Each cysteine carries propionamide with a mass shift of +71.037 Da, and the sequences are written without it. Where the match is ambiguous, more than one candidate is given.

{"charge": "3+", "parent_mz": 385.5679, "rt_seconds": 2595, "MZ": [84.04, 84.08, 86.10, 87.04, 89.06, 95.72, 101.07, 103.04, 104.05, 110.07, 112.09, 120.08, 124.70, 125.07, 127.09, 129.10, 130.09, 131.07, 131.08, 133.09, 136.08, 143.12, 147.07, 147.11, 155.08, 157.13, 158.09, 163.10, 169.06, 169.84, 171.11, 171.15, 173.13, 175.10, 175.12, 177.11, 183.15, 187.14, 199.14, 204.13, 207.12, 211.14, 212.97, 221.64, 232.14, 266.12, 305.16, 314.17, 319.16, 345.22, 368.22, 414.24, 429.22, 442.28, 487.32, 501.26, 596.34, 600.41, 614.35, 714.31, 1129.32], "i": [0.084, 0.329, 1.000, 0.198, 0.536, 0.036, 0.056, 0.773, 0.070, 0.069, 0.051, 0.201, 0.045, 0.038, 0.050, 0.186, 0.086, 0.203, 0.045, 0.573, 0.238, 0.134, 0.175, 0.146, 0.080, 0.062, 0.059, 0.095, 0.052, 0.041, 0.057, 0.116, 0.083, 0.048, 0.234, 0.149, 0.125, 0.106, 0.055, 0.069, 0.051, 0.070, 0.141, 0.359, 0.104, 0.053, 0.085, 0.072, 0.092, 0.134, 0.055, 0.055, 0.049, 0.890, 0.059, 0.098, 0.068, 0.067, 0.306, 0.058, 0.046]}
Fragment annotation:
ion	m/z
immonium K-NH3	84.08
immonium L/I	86.10
immonium R-NH3	112.09
y1-NH3	158.09
y1	175.12
y4 2+	221.64
y2	232.14
y3	345.22
b4	414.24
y4	442.28
b5	501.26
b6-H2O	596.34
b6	614.35
Best candidate: KAVDSLVPIGR, 0.99
Mods: none; Theoretical neutral mass: 1153.6819 Da; Mass error: -0.0 ppm; Intensity explained: 38%; Species: Bos taurus; Precursor neutral mass: 1153.682 Da

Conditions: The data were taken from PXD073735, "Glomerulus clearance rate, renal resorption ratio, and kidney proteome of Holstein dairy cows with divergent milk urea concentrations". Sample: Bos taurus. The protease here was trypsin. Acquisition was done on Q Exactive HF.